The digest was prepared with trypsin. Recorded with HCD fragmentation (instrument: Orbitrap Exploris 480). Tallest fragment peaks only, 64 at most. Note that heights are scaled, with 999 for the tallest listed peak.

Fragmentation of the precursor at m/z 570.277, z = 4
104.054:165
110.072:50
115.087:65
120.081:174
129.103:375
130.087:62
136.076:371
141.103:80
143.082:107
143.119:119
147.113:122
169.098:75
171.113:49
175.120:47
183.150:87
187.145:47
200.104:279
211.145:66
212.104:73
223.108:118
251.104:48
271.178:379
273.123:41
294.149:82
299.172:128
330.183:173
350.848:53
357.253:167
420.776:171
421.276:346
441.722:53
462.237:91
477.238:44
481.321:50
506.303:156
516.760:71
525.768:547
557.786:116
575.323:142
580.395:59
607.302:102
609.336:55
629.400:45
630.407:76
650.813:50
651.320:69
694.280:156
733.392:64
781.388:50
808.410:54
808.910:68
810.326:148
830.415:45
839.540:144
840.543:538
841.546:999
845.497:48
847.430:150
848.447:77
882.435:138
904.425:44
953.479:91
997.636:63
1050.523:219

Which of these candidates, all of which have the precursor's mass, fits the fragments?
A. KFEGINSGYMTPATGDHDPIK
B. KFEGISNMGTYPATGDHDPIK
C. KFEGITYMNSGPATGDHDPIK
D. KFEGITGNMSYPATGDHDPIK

Candidate D: KFEGITGNMSYPATGDHDPIK.

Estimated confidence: 99%
Peak annotations:
104.054: immonium M
110.072: immonium H
120.081: immonium F
129.103: y1-H2O
130.087: y1-NH3
136.076: immonium Y
147.113: y1
223.108: b4-NH3²⁺
273.123: internal-TGN
350.848: y10³⁺
357.253: y3
441.722: y8²⁺
462.237: b4
477.238: y9²⁺
516.760: y10-H2O²⁺
525.768: y10²⁺
575.323: b5
607.302: y11²⁺
609.336: y5
650.813: y12²⁺
651.320: y12²⁺+i
733.392: b7
781.388: y7
830.415: b8-NH3
847.430: b8
882.435: y8
953.479: y9
1050.523: y10
Looks chimeric with: AAGVPIVVAVNK [z=2] - b2 143.082, b3 200.104, b4 299.172, y6 629.400, y8 839.540